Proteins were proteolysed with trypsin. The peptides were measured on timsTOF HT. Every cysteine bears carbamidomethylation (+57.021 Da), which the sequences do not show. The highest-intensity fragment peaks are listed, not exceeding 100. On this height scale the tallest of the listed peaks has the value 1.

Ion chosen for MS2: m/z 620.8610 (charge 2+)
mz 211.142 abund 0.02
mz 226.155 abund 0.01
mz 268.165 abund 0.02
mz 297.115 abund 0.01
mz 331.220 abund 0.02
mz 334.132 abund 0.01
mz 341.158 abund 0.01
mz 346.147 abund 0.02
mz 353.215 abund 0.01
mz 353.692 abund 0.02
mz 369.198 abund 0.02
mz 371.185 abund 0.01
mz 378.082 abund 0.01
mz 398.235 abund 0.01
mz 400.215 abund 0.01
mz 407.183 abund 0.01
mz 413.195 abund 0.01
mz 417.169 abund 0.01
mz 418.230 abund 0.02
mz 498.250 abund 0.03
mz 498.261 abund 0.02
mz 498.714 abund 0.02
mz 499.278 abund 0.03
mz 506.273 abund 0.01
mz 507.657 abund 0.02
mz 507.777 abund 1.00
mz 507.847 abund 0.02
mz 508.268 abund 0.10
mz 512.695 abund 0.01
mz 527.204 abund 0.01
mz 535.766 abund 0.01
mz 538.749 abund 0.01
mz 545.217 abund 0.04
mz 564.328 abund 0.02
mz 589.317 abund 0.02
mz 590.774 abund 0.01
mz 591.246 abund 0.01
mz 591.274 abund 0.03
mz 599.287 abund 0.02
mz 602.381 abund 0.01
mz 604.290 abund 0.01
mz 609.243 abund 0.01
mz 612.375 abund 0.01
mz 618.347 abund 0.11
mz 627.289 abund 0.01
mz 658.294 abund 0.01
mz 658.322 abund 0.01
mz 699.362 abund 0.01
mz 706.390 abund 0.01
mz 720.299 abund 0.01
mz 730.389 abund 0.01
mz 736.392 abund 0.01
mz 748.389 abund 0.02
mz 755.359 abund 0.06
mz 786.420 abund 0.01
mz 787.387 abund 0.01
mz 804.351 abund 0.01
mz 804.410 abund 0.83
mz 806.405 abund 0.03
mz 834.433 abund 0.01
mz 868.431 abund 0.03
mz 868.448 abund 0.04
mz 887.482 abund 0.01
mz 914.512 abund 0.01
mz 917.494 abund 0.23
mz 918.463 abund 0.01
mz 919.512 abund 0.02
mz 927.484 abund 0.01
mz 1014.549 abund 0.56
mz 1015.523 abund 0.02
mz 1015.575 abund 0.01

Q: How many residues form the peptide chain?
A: The peptide is 11 residues long.

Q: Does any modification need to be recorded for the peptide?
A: None to report.

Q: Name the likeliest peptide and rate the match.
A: {"LIPIGETEQIK": "99%"}

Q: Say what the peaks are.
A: int IP (211.14) | int PIG (268.17) | y9++ (507.78) | y5+ (618.35) | y7-NH3+ (787.39) | y7+ (804.41) | y8+ (917.49) | y9+ (1014.55)

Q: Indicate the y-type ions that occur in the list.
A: y5, y7, y8 and y9.

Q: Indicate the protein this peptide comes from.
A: N(4)-bis(Aminopropyl)spermidine synthase (NEF87_000160, A0ABY6HK21), residues 356 to 366.

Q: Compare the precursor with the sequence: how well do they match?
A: By calculation the m/z is 620.8610, which means an error of 0.0 ppm.

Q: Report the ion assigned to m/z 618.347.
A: Identity of m/z 618.347: y5+ - the last 5 residues (TEQIK), charge 1+.